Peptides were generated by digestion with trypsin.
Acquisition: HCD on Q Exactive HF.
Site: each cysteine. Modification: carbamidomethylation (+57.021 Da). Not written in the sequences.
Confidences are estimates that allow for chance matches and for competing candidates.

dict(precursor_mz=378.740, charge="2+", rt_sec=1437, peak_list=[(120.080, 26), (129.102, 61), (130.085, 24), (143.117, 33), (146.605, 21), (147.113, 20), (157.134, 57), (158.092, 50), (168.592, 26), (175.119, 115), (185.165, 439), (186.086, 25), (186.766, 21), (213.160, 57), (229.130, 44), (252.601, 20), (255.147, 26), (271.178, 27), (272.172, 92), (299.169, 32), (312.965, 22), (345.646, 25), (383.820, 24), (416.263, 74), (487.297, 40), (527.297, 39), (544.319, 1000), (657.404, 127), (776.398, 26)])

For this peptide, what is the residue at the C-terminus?
It is arginine (R).

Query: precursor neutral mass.
755.465 Da, found by subtracting 1.00728 from the m/z and multiplying the difference by 2.

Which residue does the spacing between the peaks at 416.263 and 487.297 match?
Delta = 71.034; match: alanine (A) (residue mass 71.037).

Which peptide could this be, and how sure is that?
#1 VIGAGLAR (prob. 99%)

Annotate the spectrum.
158.092: y1-NH3
175.119: y1
185.165: a2
186.086: GAG internal
213.160: b2
229.130: y2-NH3
299.169: IGAG internal
416.263: y4
487.297: y5
527.297: y6-NH3
544.319: y6
657.404: y7

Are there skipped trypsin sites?
Missed cleavages: none.

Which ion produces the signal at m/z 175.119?
m/z: 175.119 | Ion: y1 | Description: the last residue (R), charge 1+

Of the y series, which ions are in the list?
y1, y4, y5, y6 and y7.

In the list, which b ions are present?
b2.